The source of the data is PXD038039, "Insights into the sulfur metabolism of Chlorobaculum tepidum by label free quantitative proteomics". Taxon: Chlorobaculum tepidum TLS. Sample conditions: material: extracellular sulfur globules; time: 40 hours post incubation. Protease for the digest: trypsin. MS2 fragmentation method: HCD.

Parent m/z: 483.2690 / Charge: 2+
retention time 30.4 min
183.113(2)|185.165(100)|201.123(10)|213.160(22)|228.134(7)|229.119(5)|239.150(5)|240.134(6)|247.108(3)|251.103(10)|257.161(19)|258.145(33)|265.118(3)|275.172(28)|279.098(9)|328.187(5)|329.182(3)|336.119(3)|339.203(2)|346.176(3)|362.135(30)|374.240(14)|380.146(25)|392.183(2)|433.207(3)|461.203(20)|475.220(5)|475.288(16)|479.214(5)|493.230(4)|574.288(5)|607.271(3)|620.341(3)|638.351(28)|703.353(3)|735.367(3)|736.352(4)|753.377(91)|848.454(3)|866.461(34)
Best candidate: VLDYTVQK (0.99)
Modifications: none
Elemental formula: C44H72N10O14
Calculated monoisotopic mass: 964.5229 Da
Error: +0.5 ppm
Matched intensity: 91%
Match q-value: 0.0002
From protein: DNA polymerase III subunit alpha (dnaE, Q8KE50)
Location: 417-424
Taxon: Chlorobaculum tepidum
Peak annotations:
183.113(2) (internal-TV-18)|185.165(100) (a2)|201.123(10) (internal-TV)|213.160(22) (b2)|228.134(7) (internal-VQ)|229.119(5) (internal-LD)|239.150(5) (?)|240.134(6) (?)|247.108(3) (internal-YT-18)|251.103(10) (internal-DY-28)|257.161(19) (y2-18)|258.145(33) (y2-17)|265.118(3) (internal-YT)|275.172(28) (y2)|279.098(9) (internal-DY)|328.187(5) (b3)|329.182(3) (internal-TVQ)|336.119(3) (?)|339.203(2) (?)|346.176(3) (?)|362.135(30) (internal-DYT-18)|374.240(14) (y3)|380.146(25) (internal-DYT)|392.183(2) (internal-LDY)|433.207(3) (?)|461.203(20) (?)|475.220(5) (?)|475.288(16) (y4)|479.214(5) (internal-DYTV)|493.230(4) (internal-LDYT)|574.288(5) (b5-18)|607.271(3) (?)|620.341(3) (y5-18)|638.351(28) (y5)|703.353(3) (?)|735.367(3) (y6-18)|736.352(4) (y6-17)|753.377(91) (y6)|848.454(3) (y7-18)|866.461(34) (y7)